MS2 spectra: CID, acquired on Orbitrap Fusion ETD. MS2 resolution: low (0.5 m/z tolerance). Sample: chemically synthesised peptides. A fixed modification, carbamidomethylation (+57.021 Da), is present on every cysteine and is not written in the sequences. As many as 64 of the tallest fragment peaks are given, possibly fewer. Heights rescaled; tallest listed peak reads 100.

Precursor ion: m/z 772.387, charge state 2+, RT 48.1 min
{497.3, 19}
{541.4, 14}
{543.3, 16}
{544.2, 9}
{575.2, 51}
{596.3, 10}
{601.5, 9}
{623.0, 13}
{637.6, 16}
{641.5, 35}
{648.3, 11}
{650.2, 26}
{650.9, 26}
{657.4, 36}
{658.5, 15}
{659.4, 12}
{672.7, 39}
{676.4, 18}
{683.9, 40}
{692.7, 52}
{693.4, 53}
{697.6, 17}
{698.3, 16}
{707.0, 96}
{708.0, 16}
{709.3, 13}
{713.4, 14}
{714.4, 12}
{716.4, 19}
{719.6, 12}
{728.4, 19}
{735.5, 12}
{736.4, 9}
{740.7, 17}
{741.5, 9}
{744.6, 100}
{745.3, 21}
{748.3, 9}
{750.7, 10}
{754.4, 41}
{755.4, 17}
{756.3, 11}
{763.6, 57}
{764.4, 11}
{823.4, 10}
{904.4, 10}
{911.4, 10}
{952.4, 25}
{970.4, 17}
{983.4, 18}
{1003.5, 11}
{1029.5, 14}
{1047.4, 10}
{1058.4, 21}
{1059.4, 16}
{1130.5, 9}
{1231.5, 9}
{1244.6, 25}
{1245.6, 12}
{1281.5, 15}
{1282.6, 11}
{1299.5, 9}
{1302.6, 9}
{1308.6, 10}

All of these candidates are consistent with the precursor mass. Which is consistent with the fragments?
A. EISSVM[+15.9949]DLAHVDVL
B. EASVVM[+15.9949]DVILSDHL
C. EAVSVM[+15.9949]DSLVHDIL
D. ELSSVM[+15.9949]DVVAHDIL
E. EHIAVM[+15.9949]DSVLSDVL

C. How many b and y ions does each candidate match? 4 for A, 7 for B, 14 for C, 7 for D and 4 for E.

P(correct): 99%
Matched peaks: 497.3 = y4 | 596.3 = y5 | 623.0 = y11²⁺ | 672.7 = y12²⁺ | 707.0 = b13²⁺ | 709.3 = y6 | 748.3 = b7 | 763.6 = parent-H2O²⁺ | 911.4 = y8 | 1029.5 = b10-H2O | 1047.4 = b10 | 1058.4 = y9 | 1059.4 = y9 iso1 | 1244.6 = y11 | 1245.6 = y11 iso1 | 1281.5 = b12-H2O | 1282.6 = b12-H2O iso1 | 1299.5 = b12